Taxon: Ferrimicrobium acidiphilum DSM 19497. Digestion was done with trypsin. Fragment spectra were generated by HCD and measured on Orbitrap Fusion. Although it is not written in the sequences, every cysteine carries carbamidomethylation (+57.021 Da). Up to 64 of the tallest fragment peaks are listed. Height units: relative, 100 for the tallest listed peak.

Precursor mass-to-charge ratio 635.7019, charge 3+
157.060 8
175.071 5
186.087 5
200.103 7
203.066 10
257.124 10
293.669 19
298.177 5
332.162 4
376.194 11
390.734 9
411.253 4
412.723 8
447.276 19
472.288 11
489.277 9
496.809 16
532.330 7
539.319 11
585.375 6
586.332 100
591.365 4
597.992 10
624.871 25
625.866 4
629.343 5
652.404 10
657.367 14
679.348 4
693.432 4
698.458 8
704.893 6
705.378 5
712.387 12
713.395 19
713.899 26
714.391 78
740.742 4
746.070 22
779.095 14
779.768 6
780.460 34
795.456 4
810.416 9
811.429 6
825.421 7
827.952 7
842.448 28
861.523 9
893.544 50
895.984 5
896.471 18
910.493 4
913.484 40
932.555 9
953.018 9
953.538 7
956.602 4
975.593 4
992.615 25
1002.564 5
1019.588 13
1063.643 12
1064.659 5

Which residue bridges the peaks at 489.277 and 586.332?
Peak-to-peak difference 97.055; matches proline (P), residue mass 97.053.

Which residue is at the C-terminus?
Arginine (R)

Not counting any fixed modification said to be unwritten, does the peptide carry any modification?
No, there is none to report.

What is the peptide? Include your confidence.
SPIIQLQLVAQGAPLGSGR
Confidence in the match: almost certain, 98%

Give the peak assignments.
376.194  y4
489.277  y5
586.332  y6
293.669  y6++
657.367  y7
714.391  y8
842.448  y9
913.484  y10
298.177  b3
539.319  b5
652.404  b6
780.460  b7
893.544  b8
992.615  b9
1063.643  b10
825.421  y9-NH3
412.723  y9-H2O++
795.456  y16-H2O++
975.593  b9-NH3
186.087  QG internal
200.103  AQ internal
257.124  AQG internal
693.432  PIIQLQ internal
Likely interfering peptide: SDVTMVLHLDPATHSAYLLSLPR, charge 4, m/z 634.84; its peaks: b2 203.066, y4 472.288, y5 585.375, y6 698.458, y7 861.523, y8 932.555, y9 1019.588